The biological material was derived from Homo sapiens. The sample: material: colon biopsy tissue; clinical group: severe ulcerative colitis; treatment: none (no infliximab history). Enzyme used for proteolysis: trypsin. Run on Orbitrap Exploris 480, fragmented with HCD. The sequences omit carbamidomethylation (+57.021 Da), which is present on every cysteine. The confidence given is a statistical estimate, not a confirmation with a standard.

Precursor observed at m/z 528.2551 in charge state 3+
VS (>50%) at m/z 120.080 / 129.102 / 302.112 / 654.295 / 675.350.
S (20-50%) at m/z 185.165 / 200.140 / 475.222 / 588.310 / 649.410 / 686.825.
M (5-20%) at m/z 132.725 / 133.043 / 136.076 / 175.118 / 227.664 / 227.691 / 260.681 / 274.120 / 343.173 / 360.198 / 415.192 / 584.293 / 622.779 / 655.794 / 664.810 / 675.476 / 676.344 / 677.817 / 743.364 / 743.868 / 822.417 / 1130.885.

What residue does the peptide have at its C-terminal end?
R, arginine.

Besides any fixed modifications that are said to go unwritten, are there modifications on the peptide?
Nope.

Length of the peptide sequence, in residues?
The peptide has 13 residues.

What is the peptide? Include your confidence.
FKPPMCFSLDNAR
Certainty: confident, 99%

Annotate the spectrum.
120.080 (immonium F) | 133.043 (immonium C(cam)) | 175.118 (y_1) | 343.173 (y_3-NH3) | 360.198 (y_3) | 475.222 (y_4) | 584.293 (b_5-NH3) | 588.310 (y_5) | 654.295 (y_11++) | 675.350 (y_6) | 822.417 (y_7)

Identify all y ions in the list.
y1, y3, y4, y5, y6, y7 and y11.

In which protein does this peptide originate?
5-phosphohydroxy-L-lysine phospho-lyase (PHYKPL, Q8IUZ5), residues 411 to 423.

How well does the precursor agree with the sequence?
Against the calculated m/z of 528.2550, the error is +0.2 ppm.

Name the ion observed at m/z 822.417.
The peak at m/z 822.417 is the ion y_7, which here means the last 7 residues (FSLDNAR), charge 1+.